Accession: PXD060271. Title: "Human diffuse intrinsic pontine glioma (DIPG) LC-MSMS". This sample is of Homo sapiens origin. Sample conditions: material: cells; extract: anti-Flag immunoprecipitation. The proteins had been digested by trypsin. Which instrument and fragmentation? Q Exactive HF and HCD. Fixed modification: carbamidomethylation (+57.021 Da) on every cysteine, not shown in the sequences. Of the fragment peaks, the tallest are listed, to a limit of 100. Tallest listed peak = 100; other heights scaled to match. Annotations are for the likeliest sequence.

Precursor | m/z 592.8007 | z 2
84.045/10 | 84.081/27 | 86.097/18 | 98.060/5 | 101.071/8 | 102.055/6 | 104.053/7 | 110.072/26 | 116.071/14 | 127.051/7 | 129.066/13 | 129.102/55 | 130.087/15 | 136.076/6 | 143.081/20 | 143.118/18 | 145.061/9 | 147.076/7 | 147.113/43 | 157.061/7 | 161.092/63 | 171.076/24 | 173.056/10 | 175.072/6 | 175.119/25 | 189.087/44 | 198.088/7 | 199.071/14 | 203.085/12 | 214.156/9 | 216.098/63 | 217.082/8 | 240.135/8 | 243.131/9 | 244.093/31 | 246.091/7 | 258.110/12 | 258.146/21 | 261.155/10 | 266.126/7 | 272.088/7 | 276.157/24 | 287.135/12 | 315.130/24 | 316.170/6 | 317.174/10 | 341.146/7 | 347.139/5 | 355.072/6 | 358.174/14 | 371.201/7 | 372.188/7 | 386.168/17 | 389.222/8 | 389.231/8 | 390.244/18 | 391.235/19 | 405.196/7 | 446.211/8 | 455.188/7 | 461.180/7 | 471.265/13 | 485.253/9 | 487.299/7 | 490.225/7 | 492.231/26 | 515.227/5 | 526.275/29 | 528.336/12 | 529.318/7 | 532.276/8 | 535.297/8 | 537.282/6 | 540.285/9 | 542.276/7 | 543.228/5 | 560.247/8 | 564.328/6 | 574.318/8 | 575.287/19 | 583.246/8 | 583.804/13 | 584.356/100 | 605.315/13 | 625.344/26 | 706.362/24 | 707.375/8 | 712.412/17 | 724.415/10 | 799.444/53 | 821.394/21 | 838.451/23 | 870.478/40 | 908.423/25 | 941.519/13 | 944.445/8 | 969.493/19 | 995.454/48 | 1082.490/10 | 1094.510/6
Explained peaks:
- y(1), 147.113
- y(2), 261.155
- y(3), 389.222
- y(4), 526.275
- y(5), 625.344
- y(6), 724.415
- y(7), 838.451
- y(8), 969.493
- y(8)^2, 485.253
- y(9)^2, 542.276
- b(2), 216.098
- b(3), 347.139
- b(4), 461.180
- b(5), 560.247
- y(1)-H2O, 129.102
- y(1)-NH3, 130.087
- y(3)-NH3, 372.188
- y(6)-NH3, 707.375
- b(2)-H2O, 198.088
- b(2)-NH3, 199.071
- b(5)-NH3, 543.228
- immonium Q-NH3, 84.045
- immonium K-NH3, 84.081
- immonium Q, 101.071
- immonium M, 104.053
- immonium H, 110.072
Candidate: TNMNVVHQNK
Estimated confidence: 0.99
PTMs: none; Molecular formula: C48H81N17O16S; Error: +8.5 ppm; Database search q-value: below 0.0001; Taxon: Homo sapiens; Observed mass: 1183.587 Da